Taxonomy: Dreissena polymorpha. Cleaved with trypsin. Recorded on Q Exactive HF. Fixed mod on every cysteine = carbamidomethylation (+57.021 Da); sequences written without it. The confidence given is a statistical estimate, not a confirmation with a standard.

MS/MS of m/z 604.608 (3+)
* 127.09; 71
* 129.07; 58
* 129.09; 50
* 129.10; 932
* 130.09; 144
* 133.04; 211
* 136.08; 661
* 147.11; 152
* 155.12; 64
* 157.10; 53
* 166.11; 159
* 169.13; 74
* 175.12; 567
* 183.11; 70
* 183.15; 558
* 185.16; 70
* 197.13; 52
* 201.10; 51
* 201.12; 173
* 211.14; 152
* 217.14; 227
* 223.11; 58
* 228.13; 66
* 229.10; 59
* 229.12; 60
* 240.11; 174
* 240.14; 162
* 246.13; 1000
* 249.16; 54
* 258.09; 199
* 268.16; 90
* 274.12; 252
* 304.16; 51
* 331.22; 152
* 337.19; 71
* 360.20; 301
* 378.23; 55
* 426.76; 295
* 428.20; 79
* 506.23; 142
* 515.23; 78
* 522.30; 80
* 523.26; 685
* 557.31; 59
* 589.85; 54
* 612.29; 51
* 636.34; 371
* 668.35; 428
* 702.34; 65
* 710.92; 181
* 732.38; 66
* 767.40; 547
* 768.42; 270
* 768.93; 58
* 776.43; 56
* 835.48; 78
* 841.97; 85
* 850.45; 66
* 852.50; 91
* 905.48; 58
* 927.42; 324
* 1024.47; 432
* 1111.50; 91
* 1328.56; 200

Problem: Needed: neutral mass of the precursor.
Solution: It is 1810.802 Da, since (m/z − 1.00728) × 3 gives that value.

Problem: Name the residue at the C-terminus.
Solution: The residue is arginine (R).

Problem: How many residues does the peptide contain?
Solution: It has 15 residues.

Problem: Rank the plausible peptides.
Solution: {"CIPIGCSPCMIYGQR": "near certain, 99%"}

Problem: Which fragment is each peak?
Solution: {"y1 +R": 175.12, "y3 +GQ": 360.20, "y4 +Y": 523.26, "y5 +I": 636.34, "y7 +CM": 927.42, "y8 +P": 1024.47, "y9 +S": 1111.50, "y11 +GC": 1328.56, "b2 +CI": 274.12, "y4-NH3": 506.23, "a1": 133.04, "a2": 246.13, "internal IP-CO": 183.15, "internal IP": 211.14, "internal PC": 258.09, "internal PIG": 268.16, "internal PIGC": 428.20, "internal PIGCS": 515.23, "Y immonium": 136.08}

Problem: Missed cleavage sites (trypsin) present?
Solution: None present.

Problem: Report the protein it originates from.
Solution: Uncharacterized protein (DPMN_031324, A0A9D4RH80), residues 678 to 692.

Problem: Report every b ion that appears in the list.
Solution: b2.

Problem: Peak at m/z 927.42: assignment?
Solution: m/z 927.42 = y7; the last 7 residues (CMIYGQR), charge 1+.